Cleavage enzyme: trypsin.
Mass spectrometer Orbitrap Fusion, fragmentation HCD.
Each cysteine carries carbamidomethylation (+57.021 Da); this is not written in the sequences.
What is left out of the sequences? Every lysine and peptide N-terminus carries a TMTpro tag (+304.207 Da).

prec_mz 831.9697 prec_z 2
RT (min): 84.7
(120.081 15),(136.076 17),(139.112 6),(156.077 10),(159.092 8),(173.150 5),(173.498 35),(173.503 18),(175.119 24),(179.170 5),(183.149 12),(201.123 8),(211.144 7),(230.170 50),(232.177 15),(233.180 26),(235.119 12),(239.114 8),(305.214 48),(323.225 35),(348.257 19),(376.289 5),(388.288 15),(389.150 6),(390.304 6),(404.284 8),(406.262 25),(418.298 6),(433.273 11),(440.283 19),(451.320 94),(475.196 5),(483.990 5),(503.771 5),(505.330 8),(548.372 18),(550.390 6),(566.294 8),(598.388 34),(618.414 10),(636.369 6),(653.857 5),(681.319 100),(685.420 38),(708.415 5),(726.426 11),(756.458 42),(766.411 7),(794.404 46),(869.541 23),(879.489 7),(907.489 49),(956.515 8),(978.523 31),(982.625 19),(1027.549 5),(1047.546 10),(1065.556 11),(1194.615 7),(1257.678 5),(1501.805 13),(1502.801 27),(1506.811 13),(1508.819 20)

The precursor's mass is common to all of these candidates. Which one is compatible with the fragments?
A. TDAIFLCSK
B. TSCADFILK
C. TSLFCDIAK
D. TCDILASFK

D = TCDILASFK. Series b and y, matched ions: 3 for A, 3 for B, 3 for C and 14 for D.

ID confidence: 99%
Matched peaks:
mz,ion
451.320,y1
598.388,y2
685.420,y3
756.458,y4
869.541,y5
982.625,y6
1257.678,y8
406.262,b1
566.294,b2
681.319,b3
794.404,b4
907.489,b5
978.523,b6
1065.556,b7
1047.546,b7-18
1194.615,b8-18
766.411,a4
879.489,a5
389.150,CDI internal
120.081,imm. F
305.214,intact tag